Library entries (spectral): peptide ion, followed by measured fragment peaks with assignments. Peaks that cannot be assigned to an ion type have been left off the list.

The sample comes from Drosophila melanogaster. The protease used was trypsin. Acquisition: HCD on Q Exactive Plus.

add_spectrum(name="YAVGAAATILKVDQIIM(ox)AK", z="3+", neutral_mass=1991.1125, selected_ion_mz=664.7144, data=[(147.113, 6, "y1"), (157.097, 7, "internal VG"), (187.144, 30, "internal TI-CO"), (201.124, 6, "y2-NH3"), (207.113, 85, "a2"), (215.139, 12, "internal TI"), (218.150, 6, "y2"), (228.134, 9, "internal AVG"), (235.108, 100, "b2"), (299.172, 6, "internal AVGA"), (334.177, 8, "b3"), (365.186, 14, "y3"), (467.262, 8, "y8^2+"), (478.271, 8, "y4"), (694.913, 14, "y12^2+"), (698.429, 6, "y13-CH4SO^2+"), (719.413, 8, "y6"), (730.434, 16, "y13^2+"), (733.950, 6, "y14-CH4SO^2+"), (765.951, 22, "y14^2+"), (797.981, 28, "y16-CH4SO^2+"), (801.470, 17, "y15^2+"), (829.980, 75, "y16^2+"), (834.441, 12, "y7"), (847.514, 21, "y17-CH4SO^2+"), (869.513, 6, "y8-CH4SO"), (879.514, 57, "y17^2+"), (915.033, 21, "y18^2+"), (933.508, 16, "y8"), (1061.603, 16, "y9"), (1174.688, 15, "y10")])
Confidence in the match: secure

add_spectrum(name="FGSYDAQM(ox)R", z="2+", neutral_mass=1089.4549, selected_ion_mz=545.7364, data=[(84.045, 4, "imm Q-NH3"), (101.072, 4, "imm Q"), (120.081, 100, "imm F"), (136.076, 26, "imm Y"), (175.119, 10, "y1"), (177.102, 17, "a2"), (205.097, 45, "b2"), (223.108, 17, "internal SY-CO"), (251.103, 7, "internal SY"), (274.119, 7, "b3-H2O"), (292.129, 23, "b3"), (322.155, 5, "y2"), (366.130, 4, "internal SYD"), (386.216, 4, "y3-CH4SO"), (400.174, 6, "y6^2+"), (434.685, 7, "y7-H2O^2+"), (450.214, 9, "y3"), (457.252, 9, "y4-CH4SO"), (463.196, 6, "y8-H2O^2+"), (521.251, 20, "y4"), (536.732, 5, "prec-H2O^2+"), (572.279, 15, "y5-CH4SO"), (636.278, 38, "y5"), (735.343, 10, "y6-CH4SO"), (799.344, 16, "y6"), (822.375, 10, "y7-CH4SO"), (879.395, 11, "y8-CH4SO"), (886.373, 16, "y7"), (943.395, 20, "y8")])
Confidence in the match: secure

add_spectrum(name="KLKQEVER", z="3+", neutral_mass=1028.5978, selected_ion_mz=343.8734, data=[(72.082, 13, "imm V"), (84.045, 13, "imm E-H2O"), (84.082, 100, "imm K-NH3"), (86.097, 22, "imm L/I"), (101.072, 8, "imm Q"), (102.056, 6, "imm E"), (112.087, 4, "imm R-NH3"), (175.119, 19, "y1"), (242.187, 10, "b2"), (304.162, 19, "y2"), (321.664, 4, "y5-H2O^2+"), (338.198, 98, "prec-NH3^3+"), (386.203, 5, "y3-NH3"), (394.717, 15, "y6^2+"), (403.231, 17, "y3"), (442.746, 7, "y7-NH3^2+"), (451.259, 26, "y7^2+"), (532.273, 11, "y4"), (643.305, 4, "y5-NH3"), (660.332, 17, "y5")])
Confidence in the match: secure

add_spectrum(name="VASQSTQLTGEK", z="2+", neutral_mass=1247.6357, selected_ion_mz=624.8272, data=[(101.072, 19, "imm Q"), (102.055, 16, "imm E"), (129.103, 14, "y1-H2O"), (143.118, 66, "a2"), (147.113, 16, "y1"), (171.113, 91, "b2"), (258.145, 19, "b3"), (333.177, 24, "y3"), (368.193, 9, "b4-H2O"), (434.225, 20, "y4"), (530.768, 30, "y10-H2O^2+"), (539.773, 13, "y10^2+"), (547.309, 15, "y5"), (566.289, 9, "y11-H2O^2+"), (615.821, 15, "prec-H2O^2+"), (675.367, 11, "y6"), (776.415, 30, "y7"), (863.448, 100, "y8"), (898.463, 86, "b9-H2O"), (991.510, 16, "y9"), (1078.538, 60, "y10"), (1149.574, 15, "y11")])
Confidence in the match: secure